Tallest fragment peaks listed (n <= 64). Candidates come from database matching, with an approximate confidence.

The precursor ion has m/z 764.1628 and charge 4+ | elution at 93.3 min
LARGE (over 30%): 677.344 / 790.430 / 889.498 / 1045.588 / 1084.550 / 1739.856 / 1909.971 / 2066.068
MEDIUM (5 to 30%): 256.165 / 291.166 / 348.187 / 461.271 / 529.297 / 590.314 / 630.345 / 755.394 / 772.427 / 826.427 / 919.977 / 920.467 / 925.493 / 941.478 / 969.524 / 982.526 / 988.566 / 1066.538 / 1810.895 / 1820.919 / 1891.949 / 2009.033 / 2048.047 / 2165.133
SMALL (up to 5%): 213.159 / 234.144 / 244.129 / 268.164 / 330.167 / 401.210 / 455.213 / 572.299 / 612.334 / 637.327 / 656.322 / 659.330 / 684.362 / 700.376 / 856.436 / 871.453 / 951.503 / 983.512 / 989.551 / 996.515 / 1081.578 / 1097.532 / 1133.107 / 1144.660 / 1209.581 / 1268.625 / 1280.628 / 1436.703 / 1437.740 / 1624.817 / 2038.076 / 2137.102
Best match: ATLDKTPELDPSKIDDVAVGVVLSELGGSK
ID confidence: very strong
Monoisotopic mass: 3052.6180 Da; Intensity explained: 87%; Backbone bonds with an ion: 19 of 29; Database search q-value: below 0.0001; Species: Sordaria macrospora; Neutral mass: 3052.622 Da; Stretches of unproven order: A1-K5, P7-E8, P11-S12, K13-D16, S29-K30
Marked peaks:
| m/z | ion |
|---|---|
| 213.159 | internal VL |
| 234.144 | y2 |
| 244.129 | internal DK |
| 256.165 | internal VGV |
| 268.164 | b3-H2O |
| 291.166 | y3 |
| 330.167 | internal TLD |
| 348.187 | y4 |
| 455.213 | internal PELD |
| 461.271 | y5 |
| 529.297 | b5 |
| 572.299 | y6-H2O |
| 590.314 | y6 |
| 612.334 | b6-H2O |
| 630.345 | b6 |
| 637.327 | b18^3 |
| 656.322 | internal PSKIDD |
| 659.330 | y7-H2O |
| 677.344 | y7 |
| 790.430 | y8 |
| 856.436 | b8 |
| 889.498 | y9 |
| 919.977 | b17^2 |
| 969.524 | b9 |
| 988.566 | y10 |
| 996.515 | b19-NH3^2 |
| 1045.588 | y11 |
| 1066.538 | b10-H2O |
| 1084.550 | b10 |
| 1144.660 | y12 |
| 1268.625 | b12 |
| 1739.856 | b16 |
| 1820.919 | b17-H2O |
| 1891.949 | b18-H2O |
| 1909.971 | b18 |
| 2009.033 | b19 |
| 2038.076 | a20 |
| 2048.047 | b20-H2O |
| 2066.068 | b20 |
| 2165.133 | b21 |

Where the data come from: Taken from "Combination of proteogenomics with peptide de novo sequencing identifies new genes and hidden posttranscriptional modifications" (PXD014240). The sample analysed here came from Sordaria macrospora. Sample details: strain: R19027 (wild type); genotype: wild type; genome: PRJNA391581; material: mycelium; time: 7 days; medium: BMM liquid medium; method: trypsin digestion, pH 8. Proteins were digested with trypsin.